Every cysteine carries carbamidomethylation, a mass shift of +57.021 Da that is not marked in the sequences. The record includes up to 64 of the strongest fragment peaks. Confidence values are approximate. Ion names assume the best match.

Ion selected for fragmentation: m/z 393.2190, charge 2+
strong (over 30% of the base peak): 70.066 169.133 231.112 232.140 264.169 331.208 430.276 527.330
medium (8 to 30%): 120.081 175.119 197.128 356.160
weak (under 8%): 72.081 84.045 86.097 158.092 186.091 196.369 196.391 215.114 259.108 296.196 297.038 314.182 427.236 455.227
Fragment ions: 175.12 = y1 +R, 232.14 = y2 +G, 331.21 = y3 +V, 430.28 = y4 +V, 527.33 = y5 +P, 264.17 = y5^2, 259.11 = b2 +(-17.03)-QF, 356.16 = b3 +P, 455.23 = b4 +V, 158.09 = y1-NH3, 215.11 = y2-NH3, 314.18 = y3-NH3, 84.05 = a1, 231.11 = a2, 427.24 = a4, 169.13 = int. PV-CO, 197.13 = int. PV, 296.20 = int. PVV, 70.07 = imm(P), 72.08 = imm(V), 120.08 = imm(F)
Candidate: (-17.03)-QFPVVGR
Probability correct: 99%
Theoretical neutral mass: 784.4232 Da
Precursor mass error: +0.3 ppm
Share of listed intensity explained: 98%
Bond coverage: 5 of 6
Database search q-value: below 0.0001
Source protein: Cytochrome P450 (SMACR_07502, A0A8S8ZDS4)
Taxon: Sordaria macrospora
Order taken from the database: Q1-F2

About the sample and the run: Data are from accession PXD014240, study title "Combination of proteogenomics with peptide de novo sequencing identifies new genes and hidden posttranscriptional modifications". Sample species: Sordaria macrospora. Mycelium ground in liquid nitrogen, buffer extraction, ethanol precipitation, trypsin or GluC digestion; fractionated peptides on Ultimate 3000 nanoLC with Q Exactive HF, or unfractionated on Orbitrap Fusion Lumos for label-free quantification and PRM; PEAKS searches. Sample details: strain: R19027 (wild type); genotype: wild type; genome: PRJNA391581; material: mycelium; time: 7 days; medium: BMM liquid medium; method: trypsin digestion, pH 8. Digestion protease: trypsin.